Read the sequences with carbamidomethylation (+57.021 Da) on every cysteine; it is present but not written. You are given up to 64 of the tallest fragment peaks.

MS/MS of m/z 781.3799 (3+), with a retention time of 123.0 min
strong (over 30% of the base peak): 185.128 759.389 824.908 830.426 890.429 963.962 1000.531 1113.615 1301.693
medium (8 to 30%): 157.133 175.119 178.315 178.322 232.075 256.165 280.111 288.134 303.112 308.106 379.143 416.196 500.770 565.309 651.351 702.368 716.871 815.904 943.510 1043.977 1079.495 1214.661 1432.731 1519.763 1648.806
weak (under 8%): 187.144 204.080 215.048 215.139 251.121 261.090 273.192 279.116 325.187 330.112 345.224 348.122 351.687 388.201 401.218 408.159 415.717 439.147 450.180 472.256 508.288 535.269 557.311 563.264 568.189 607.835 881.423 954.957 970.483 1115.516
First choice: LAACFMESMSTLGIAGHGYGIR - good, 90%
Mods: only the fixed ones; Error: +6.9 ppm; Precursor neutral mass: 2341.118 Da
Annotation: 157.133 a2, 175.119 y1, 185.128 b2, 187.144 internal TL-CO, 204.080 internal AC-CO, 215.139 internal TL, 232.075 internal AC, 251.121 internal FM-CO, 256.165 b3, 261.090 internal ME, 279.116 internal FM, 280.111 internal CF-CO, 303.112 internal AAC, 308.106 internal CF, 330.112 internal MES-H2O, 345.224 y3, 348.122 internal MES, 351.687 y6++, 379.143 internal ACF, 388.201 a4, 408.159 internal FME, 415.717 y8++, 416.196 b4, 439.147 internal CFM, 450.180 internal AACF, 472.256 y9++, 500.770 y10++, 508.288 y4, 535.269 a5, 557.311 y11++, 563.264 b5, 565.309 y5, 568.189 internal CFME, 607.835 y12++, 651.351 y13++, 702.368 y6, 716.871 y14++, 759.389 y7, 815.904 y16-H2O++, 824.908 y16++, 830.426 y8, 881.423 y17-H2O++, 890.429 y17++, 943.510 y9, 954.957 y18-H2O++, 963.962 y18++, 1000.531 y10, 1043.977 y19++, 1079.495 y20++, 1113.615 y11, 1214.661 y12, 1301.693 y13, 1432.731 y14, 1519.763 y15, 1648.806 y16

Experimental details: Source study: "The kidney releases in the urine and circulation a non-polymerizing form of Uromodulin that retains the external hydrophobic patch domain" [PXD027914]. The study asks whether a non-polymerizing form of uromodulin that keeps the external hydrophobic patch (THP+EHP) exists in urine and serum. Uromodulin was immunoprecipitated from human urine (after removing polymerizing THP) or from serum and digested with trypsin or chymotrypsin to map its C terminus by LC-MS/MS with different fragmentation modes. The sample: organism: Homo sapiens; method: Orbitrap Fusion Lumos, trypsin digest, EThcD. Proteolysis was carried out with trypsin. Precursors were fragmented using HCD.